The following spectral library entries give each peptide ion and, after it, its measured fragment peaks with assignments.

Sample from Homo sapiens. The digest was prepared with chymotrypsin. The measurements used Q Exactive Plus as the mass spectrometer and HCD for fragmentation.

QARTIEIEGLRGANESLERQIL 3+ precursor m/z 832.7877
101.071	32	a1
115.086	22	?
120.081	26	?
127.086	17	?
129.102	22	?
132.101	27	y1
136.075	23	?
155.081	15	?
157.109	14	?
172.108	14	a2
182.079	25	?
187.145	12	internal TI-CO
188.071	13	?
200.102	21	b2
208.194	14	?
210.024	24	?
215.139	19	internal TI
245.185	29	y2
251.114	17	?
263.138	39	?
268.138	19	?
269.122	16	?
356.202	42	b3
405.186	22	?
417.212	82	?
423.198	34	?
512.321	13	y4-NH3
518.270	15	?
529.344	106	y4
634.358	106	b11++
658.387	19	y5
693.383	14	y12++
698.385	17	b13++
699.376	127	b6
703.039	16	?
708.708	129	?
742.062	17	?
745.720	13	?
751.394	75	?
755.412	28	b14++
757.409	12	?
761.081	16	?
766.430	22	?
766.752	24	?
771.467	14	y6
775.759	13	?
778.428	328	y14++
783.421	22	?
789.091	122	?
795.093	271	?
805.925	16	?
806.443	13	?
807.104	13	?
808.448	15	?
808.774	33	?
811.412	20	b15-NH3++
812.459	31	b7
812.776	21	?
813.113	37	?
813.768	57	?
817.441	16	?
817.775	27	?
818.114	78	?
819.930	105	b15++
821.110	141	?
826.785	536	prec-H2O+++
827.117	999	prec-NH3+++
842.945	40	y15++
854.440	19	b16-H2O++
854.930	15	b16-NH3++
858.504	86	y7
863.443	47	b16++
899.491	163	y16++
911.476	12	b17-NH3++
913.503	13	a8
919.987	59	b17++
941.501	173	b8
955.503	16	y17-NH3++
964.012	71	y17++
970.516	18	y8-NH3
975.501	14	b18-H2O++
984.507	125	b18++
987.534	19	y8
998.523	24	b9
1020.558	34	y18++
1041.551	17	?
1054.043	38	b19-NH3++
1062.077	13	y19-H2O++
1062.563	19	b19++
1071.081	98	y19++
1084.568	14	y9-NH3
1101.579	26	y9
1104.062	13	?
1111.616	18	b10
1118.076	54	b20-NH3++
1118.574	82	b20-NH3++ isotope
1140.638	16	?
1141.127	25	?
1147.505	18	?
1229.645	64	y11
Posterior probability: 98%